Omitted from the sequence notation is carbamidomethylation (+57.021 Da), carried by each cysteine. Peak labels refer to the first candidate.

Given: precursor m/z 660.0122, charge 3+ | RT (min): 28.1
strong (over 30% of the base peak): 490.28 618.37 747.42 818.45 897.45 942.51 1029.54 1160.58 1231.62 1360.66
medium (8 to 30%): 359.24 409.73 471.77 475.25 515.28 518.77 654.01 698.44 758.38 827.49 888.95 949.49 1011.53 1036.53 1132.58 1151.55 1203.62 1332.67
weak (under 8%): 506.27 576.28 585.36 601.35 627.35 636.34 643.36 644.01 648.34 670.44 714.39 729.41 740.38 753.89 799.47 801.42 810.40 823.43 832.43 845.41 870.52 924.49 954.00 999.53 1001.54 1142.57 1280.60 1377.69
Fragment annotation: y3 359.24; y4 490.28; y5 618.37; y6 747.42; y7 818.45; y7^2+ 409.73; y8 949.49; y8^2+ 475.25; y9 1036.53; y9^2+ 518.77; y10 1151.55; y10^2+ 576.28; y11 1280.60; y13^2+ 753.89; y15^2+ 897.45; y16^2+ 954.00; y16^3+ 636.34; b5 585.36; b6 698.44; b8 942.51; b9 1029.54; b9^2+ 515.28; b10 1160.58; b11 1231.62; b12 1360.66; b14^2+ 810.40; y5-17 601.35; y6-18 729.41; y14-17^2+ 823.43; y15-17^2+ 888.95; b8-18 924.49; b9-18 1011.53; b9-18^2+ 506.27; b10-18 1142.57; a6 670.44; a9 1001.54; a10 1132.58; a11 1203.62; a12 1332.67; prec-18^3+ 654.01
Peptide: AIMRLLEDSMAEKMLAR
How sure: 99%
PTMs: none
Chemical formula: C83H148N24O25S3
Monoisotopic mass: 1977.0210 Da
Precursor error: -3.1 ppm
Share of listed intensity explained: 91%
Cleavages seen: 13 of 16
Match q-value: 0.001
Precursor neutral mass: 1977.015 Da

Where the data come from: The sample was taken from Arabidopsis thaliana. Experimental condition: material: rosette leaf, StrepTactin affinity eluate. The digest was prepared with trypsin. The peptides were measured on Q Exactive.